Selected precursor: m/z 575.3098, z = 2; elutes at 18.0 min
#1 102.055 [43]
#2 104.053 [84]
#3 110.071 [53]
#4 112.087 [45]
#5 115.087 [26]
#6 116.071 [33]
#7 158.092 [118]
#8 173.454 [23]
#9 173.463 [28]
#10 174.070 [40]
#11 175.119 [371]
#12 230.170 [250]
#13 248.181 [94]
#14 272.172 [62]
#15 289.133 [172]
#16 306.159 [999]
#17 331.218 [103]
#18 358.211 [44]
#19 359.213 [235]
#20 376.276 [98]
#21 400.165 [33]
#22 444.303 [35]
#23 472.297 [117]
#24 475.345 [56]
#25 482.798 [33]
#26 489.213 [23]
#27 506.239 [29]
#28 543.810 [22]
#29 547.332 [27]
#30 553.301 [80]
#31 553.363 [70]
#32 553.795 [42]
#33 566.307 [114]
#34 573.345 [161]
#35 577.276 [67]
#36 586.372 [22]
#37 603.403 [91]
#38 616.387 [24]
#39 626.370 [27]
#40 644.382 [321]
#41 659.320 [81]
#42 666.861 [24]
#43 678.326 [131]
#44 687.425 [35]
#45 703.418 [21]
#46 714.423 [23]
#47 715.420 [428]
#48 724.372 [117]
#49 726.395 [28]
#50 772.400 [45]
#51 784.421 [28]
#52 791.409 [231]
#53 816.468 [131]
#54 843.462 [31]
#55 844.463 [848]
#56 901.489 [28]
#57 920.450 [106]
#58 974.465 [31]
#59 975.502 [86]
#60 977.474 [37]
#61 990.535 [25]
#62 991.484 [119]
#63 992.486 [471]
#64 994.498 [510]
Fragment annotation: 175.119 is y1 +R | 306.159 is y2 +M | 506.239 is y4 +AE | 577.276 is y5 +A | 678.326 is y6 +T | 791.409 is y7 +L | 359.213 is b1 +(tmt)-E | 472.297 is b2 +L | 573.345 is b3 +T | 644.382 is b4 +A | 715.420 is b5 +A | 844.463 is b6 +E | 975.502 is b7 +M | 158.092 is y1-NH3 | 289.133 is y2-NH3 | 489.213 is y4-NH3 | 626.370 is b4-H2O | 331.218 is a1 | 444.303 is a2 | 616.387 is a4 | 687.425 is a5 | 816.468 is a6 | 566.307 is parent-H2O++ | 102.055 is Imm-E | 104.053 is Imm-M | 112.087 is Imm-R-NH3 | 230.170 is intact tag
Plausible peptides:
1. (tmt)-ELTAAEMR | very strong, 99%
Elemental formula: C45[13C]4H85N12[15N]O16S
Mass error: -1.0 ppm
Share of listed intensity explained: 66%
Bond coverage: 7 of 7
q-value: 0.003
Protein match: A-kinase anchor protein 4 (AKAP4, Q5JQC9)
Residues: 280-287
Protein's organism: Homo sapiens
Termini: one end was not made by the enzyme
Order not shown by the fragments: none

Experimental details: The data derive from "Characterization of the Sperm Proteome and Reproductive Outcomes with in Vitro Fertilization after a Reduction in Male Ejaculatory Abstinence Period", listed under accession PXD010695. The analysed material came from Homo sapiens. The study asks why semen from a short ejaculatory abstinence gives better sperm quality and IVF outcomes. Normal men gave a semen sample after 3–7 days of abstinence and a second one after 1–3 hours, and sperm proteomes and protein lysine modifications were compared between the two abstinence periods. Sperm proteins digested with trypsin; label-free LC-MS/MS proteomics and analysis of lysine modifications (trimethyl, butyryl, propionyl, malonyl). Digestion was done with trypsin. The spectra come from Orbitrap Fusion, and fragmentation was by HCD.